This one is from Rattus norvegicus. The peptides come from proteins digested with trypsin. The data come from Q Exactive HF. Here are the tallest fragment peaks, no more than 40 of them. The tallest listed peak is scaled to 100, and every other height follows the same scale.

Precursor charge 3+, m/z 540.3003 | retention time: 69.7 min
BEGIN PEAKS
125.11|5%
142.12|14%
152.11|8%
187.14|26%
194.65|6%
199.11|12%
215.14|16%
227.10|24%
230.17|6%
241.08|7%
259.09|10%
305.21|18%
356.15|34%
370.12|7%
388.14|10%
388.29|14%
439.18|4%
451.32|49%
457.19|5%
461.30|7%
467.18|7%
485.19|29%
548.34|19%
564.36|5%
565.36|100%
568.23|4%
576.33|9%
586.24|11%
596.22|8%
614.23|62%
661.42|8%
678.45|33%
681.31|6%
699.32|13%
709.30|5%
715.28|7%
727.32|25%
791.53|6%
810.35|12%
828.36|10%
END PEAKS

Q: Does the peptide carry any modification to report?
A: Yes (a TMTpro tag on K11).

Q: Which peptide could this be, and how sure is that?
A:
1) LTPEEEEILNK[TMTpro] (confidence 99%)

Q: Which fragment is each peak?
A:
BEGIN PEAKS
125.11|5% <unassigned>
142.12|14% <unassigned>
152.11|8% <unassigned>
187.14|26% <a(2)+>
194.65|6% <unassigned>
199.11|12% <internal TP>
215.14|16% <b(2)+>
227.10|24% <internal PE>
230.17|6% <unassigned>
241.08|7% <internal EE-H2O>
259.09|10% <internal EE>
305.21|18% <intact tag>
356.15|34% <internal PEE>
370.12|7% <internal EEE-H2O>
388.14|10% <internal EEE>
388.29|14% <unassigned>
439.18|4% <unassigned>
451.32|49% <y(1)+>
457.19|5% <internal TPEE>
461.30|7% <unassigned>
467.18|7% <unassigned>
485.19|29% <internal PEEE>
548.34|19% <y(2)-NH3+>
564.36|5% <unassigned>
565.36|100% <y(2)+>
568.23|4% <unassigned>
576.33|9% <unassigned>
586.24|11% <unassigned>
596.22|8% <unassigned>
614.23|62% <internal PEEEE>
661.42|8% <y(3)-NH3+>
678.45|33% <y(3)+>
681.31|6% <b(6)-H2O+>
699.32|13% <b(6)+>
709.30|5% <unassigned>
715.28|7% <unassigned>
727.32|25% <internal PEEEEI>
791.53|6% <y(4)+>
810.35|12% <b(7)-H2O+>
828.36|10% <b(7)+>
END PEAKS

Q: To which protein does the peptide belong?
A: Small ribosomal subunit protein eS8 (Rps8, P62243), residues 129 to 139 (not unique: other genes encoding it, 3).

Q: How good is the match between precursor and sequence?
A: Theory gives m/z 540.3001; the error is then +0.3 ppm.